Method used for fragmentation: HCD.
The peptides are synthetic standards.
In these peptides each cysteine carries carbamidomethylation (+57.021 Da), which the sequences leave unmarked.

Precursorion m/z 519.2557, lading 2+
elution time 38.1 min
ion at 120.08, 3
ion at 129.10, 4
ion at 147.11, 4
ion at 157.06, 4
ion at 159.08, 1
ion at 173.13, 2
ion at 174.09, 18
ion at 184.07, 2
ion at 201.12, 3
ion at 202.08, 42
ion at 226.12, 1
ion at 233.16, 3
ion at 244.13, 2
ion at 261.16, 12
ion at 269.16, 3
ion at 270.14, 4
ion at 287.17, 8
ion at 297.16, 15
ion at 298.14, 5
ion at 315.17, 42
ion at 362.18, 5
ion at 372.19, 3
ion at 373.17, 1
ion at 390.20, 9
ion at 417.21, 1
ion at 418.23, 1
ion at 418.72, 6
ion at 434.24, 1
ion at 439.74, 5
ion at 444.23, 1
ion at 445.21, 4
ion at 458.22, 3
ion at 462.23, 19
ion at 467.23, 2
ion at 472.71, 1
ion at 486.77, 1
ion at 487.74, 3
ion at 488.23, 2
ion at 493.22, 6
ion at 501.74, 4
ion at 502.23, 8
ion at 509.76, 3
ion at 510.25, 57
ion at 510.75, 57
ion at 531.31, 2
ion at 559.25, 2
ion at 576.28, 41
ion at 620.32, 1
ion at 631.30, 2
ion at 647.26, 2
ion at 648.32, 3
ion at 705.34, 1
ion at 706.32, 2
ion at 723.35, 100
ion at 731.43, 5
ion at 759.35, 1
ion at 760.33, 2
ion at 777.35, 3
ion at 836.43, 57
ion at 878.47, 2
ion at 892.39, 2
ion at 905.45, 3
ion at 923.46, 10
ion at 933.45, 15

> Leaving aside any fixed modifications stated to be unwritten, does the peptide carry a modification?
Negative.

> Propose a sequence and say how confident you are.
NSLFWENK, probability 0.99

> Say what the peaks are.
m/z 147.11: y1+
m/z 261.16: y2+
m/z 390.20: y3+
m/z 576.28: y4+
m/z 723.35: y5+
m/z 362.18: y5++
m/z 836.43: y6+
m/z 418.72: y6++
m/z 923.46: y7+
m/z 202.08: b2+
m/z 315.17: b3+
m/z 462.23: b4+
m/z 648.32: b5+
m/z 777.35: b6+
m/z 129.10: y1-H2O+
m/z 244.13: y2-NH3+
m/z 372.19: y3-H2O+
m/z 373.17: y3-NH3+
m/z 559.25: y4-NH3+
m/z 705.34: y5-H2O+
m/z 706.32: y5-NH3+
m/z 905.45: y7-H2O+
m/z 184.07: b2-H2O+
m/z 297.16: b3-H2O+
m/z 298.14: b3-NH3+
m/z 444.23: b4-H2O+
m/z 445.21: b4-NH3+
m/z 759.35: b6-H2O+
m/z 760.33: b6-NH3+
m/z 174.09: a2+
m/z 287.17: a3+
m/z 434.24: a4+
m/z 620.32: a5+
m/z 510.25: precursor-H2O++
m/z 510.75: precursor-NH3++
m/z 173.13: internal SL-CO
m/z 201.12: internal SL
m/z 120.08: Imm-F

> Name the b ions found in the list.
b2, b3, b4, b5 and b6.

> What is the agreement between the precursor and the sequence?
Taking 519.2562 as the calculated m/z, the error equals -0.9 ppm.

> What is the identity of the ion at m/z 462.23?
The peak at m/z 462.23 comes from b4+, that is, the first 4 residues (NSLF), charge 1+.

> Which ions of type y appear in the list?
y1, y2, y3, y4, y5, y6 and y7.